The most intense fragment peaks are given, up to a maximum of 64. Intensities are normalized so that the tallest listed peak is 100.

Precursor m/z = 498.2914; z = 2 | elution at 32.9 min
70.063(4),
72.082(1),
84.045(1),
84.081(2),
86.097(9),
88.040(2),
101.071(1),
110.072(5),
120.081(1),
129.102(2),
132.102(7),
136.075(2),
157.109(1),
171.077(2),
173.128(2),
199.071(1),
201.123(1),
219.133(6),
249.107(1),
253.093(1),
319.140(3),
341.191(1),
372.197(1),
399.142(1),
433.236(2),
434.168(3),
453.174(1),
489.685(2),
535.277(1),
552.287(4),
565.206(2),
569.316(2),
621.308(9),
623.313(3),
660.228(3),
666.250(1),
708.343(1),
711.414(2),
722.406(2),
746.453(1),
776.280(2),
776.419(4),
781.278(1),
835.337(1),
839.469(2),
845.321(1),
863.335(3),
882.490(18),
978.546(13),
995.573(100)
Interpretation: RQSPPRAAL
Estimated confidence: 90%
PTMs: none
Elemental formula: C42H74N16O12
Error: +1.0 ppm
Intensity explained: 55%
Bond coverage: 5 of 8
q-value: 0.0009
Protein: Dyslexia-associated protein KIAA0319-like protein (KIAA0319L, Q8IZA0)
Protein's organism: Homo sapiens
Precursor neutral mass: 994.568 Da
Peak identities:
- 132.102: y1 +L
- 711.414: y7
- 839.469: y8 +Q
- 372.197: b3 +RQS
- 722.406: b6 +PPR
- 776.419: b7-NH3
- 995.573: parent
- 70.063: immonium P
- 84.045: immonium Q-NH3
- 86.097: immonium L/I
- 101.071: immonium Q

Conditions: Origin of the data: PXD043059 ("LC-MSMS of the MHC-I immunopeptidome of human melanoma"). Organism(s): Homo sapiens. Recorded for this sample: extract: MHC class I immunoprecipitated peptides. Sample preparation did not include digestion with a protease. The data come from orbitrap.